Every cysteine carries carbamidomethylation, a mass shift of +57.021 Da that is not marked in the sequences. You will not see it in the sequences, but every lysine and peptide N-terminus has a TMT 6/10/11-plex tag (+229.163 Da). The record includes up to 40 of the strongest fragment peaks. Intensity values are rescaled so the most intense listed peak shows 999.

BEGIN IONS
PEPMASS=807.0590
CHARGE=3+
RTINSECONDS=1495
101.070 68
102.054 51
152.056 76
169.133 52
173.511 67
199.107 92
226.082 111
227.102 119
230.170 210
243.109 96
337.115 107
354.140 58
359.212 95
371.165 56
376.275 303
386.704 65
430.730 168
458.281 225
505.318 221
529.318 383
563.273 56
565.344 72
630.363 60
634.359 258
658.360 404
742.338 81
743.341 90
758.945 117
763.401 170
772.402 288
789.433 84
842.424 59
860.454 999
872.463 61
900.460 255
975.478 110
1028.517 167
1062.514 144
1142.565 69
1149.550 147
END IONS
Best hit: EVAENQQNQSSDPEEEK (confidence 0.99)
PTMs: only the fixed ones; Intensity explained: 83%; Stretches of unproven order: none
Marked peaks:
| m/z | ion |
|---|---|
| 101.070 | Imm-Q |
| 102.054 | Imm-E |
| 199.107 | internal-PE-CO |
| 227.102 | internal-PE |
| 230.170 | whole tag |
| 243.109 | internal-NQ |
| 359.212 | b1 |
| 371.165 | internal-NQQ |
| 376.275 | y1 |
| 430.730 | y5^2 |
| 458.281 | b2 |
| 505.318 | y2 |
| 529.318 | b3 |
| 630.363 | a4 |
| 634.359 | y3 |
| 658.360 | b4 |
| 763.401 | y4 |
| 772.402 | b5 |
| 860.454 | y5 |
| 872.463 | a6 |
| 900.460 | b6 |
| 975.478 | y6 |
| 1028.517 | b7 |
| 1062.514 | y7 |
| 1142.565 | b8 |
| 1149.550 | y8 |

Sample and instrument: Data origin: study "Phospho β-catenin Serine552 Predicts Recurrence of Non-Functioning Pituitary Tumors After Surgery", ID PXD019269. The biological source of the sample is Homo sapiens. Sample conditions: material: pituitary tumour tissue; clinical group: non-functioning pituitary tumour; extract: TiO2 phosphopeptide enrichment; tmt channels: non-invasive/non-recurrent (126), invasive (127, 129), recurrent (130); fraction: bRPLC fraction 2. The proteins underwent trypsin digestion. MS/MS on LTQ Orbitrap, fragmentation by HCD.